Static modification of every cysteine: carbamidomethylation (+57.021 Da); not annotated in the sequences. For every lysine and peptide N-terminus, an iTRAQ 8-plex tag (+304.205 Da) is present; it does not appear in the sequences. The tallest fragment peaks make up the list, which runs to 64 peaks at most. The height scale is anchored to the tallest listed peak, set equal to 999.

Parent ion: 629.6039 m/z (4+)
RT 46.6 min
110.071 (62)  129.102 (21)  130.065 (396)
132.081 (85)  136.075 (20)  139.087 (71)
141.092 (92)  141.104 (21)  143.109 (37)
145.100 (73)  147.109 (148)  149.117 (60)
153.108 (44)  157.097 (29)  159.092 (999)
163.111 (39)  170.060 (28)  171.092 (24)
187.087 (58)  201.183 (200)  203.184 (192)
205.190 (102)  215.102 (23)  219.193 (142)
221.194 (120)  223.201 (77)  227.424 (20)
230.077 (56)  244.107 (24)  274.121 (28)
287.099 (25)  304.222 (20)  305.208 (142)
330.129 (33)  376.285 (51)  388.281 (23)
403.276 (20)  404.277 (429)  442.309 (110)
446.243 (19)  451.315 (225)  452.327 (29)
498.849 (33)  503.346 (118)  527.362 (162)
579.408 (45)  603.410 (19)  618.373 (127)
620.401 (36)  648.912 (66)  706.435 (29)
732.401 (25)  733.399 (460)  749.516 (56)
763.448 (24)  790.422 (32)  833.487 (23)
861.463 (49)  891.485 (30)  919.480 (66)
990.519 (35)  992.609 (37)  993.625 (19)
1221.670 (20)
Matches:
- VVDDWANDGWGLKK 0.99
PTMs: only the fixed ones; Theoretical neutral mass: 2514.3999 Da; Precursor error: -5.3 ppm; Cleavages seen: 12 of 13; Precursor neutral mass: 2514.386 Da
Fragment ions:
  159.092 immonium W
  215.102 VD internal
  230.077 ND internal
  244.107 GW internal
  287.099 NDG internal
  305.208 intact tag
  330.129 VDD internal
  376.285 a1
  404.277 b1
  442.309 y2(2+)
  451.315 y1
  498.849 y3(2+)
  503.346 b2
  527.362 y4(2+)
  603.410 GLK internal
  618.373 b3
  620.401 y5(2+)
  648.912 y6(2+)
  733.399 b4
  763.448 y8(2+)
  891.485 a5
  919.480 b5
  990.519 b6

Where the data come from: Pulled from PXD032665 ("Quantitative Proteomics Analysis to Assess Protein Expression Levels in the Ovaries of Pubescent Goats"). Organism(s): Capra hircus. Experimental condition: strain: Anhui white goat; material: ovary; itraq mix: prepubertal and pubertal ovaries. The proteins had been digested by trypsin. Instrument: Q Exactive HF.